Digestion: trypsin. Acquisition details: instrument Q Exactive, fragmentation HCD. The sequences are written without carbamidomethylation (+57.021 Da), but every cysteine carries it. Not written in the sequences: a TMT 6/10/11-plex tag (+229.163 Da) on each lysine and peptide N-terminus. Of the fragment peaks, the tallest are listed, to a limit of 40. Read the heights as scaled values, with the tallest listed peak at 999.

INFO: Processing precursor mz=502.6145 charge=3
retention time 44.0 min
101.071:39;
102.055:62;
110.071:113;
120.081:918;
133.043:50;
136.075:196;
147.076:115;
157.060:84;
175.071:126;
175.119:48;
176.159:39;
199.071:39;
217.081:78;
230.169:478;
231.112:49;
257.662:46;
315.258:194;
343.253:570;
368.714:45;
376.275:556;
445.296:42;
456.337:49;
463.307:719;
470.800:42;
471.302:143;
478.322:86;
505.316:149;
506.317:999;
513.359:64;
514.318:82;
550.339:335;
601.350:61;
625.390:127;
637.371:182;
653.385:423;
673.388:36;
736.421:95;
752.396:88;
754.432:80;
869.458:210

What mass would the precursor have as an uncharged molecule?
1504.822 Da, from (m/z − 1.00728) × 3.

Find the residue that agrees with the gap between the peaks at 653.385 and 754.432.
The residue mass of threonine (T) is 101.048, which matches the gap of 101.047.

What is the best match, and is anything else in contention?
IYFTDSSSK
Confidence: 99%
Other possibilities: none found

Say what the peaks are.
- imm F, 120.081
- imm Y, 136.075
- int(SS-CO), 147.076
- int(SS-H2O), 157.060
- int(SS), 175.071
- int(TD-H2O), 199.071
- int(TD), 217.081
- whole tag, 230.169
- a1, 315.258
- b1, 343.253
- y1, 376.275
- y2-H2O, 445.296
- y2, 463.307
- a2, 478.322
- b2, 506.317
- y3, 550.339
- a3, 625.390
- y4, 637.371
- b3, 653.385
- b4-H2O, 736.421
- y5, 752.396
- b4, 754.432
- b5, 869.458

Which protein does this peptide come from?
Adipocyte plasma membrane-associated protein (APMAP, Q9HDC9), residues 212 to 220.

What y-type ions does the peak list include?
y1, y2, y3, y4 and y5.

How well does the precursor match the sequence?
Using the theoretical m/z of 502.6132, one obtains an error of +2.5 ppm.

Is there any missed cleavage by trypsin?
Count: 0.